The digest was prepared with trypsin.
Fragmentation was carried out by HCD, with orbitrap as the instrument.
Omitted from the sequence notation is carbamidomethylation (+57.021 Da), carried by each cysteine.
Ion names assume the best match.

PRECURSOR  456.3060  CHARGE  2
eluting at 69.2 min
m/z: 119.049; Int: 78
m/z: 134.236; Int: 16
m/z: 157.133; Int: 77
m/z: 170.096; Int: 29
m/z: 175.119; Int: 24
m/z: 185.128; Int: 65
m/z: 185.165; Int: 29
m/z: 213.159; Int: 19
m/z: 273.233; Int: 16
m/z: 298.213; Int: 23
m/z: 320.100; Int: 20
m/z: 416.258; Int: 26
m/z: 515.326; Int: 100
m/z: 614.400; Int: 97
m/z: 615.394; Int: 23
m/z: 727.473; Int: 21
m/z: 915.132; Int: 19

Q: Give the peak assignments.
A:
y1 175.119
y4 416.258
y5 515.326
y6 614.400
y7 727.473
b2 185.128
b3 298.213
a2 157.133
IV-CO internal 185.165
IV internal 213.159

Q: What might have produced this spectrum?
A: ALIVVAGLR
Probability correct: 0.99

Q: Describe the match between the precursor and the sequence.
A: +1.2 ppm, based on a calculated m/z of 456.3055.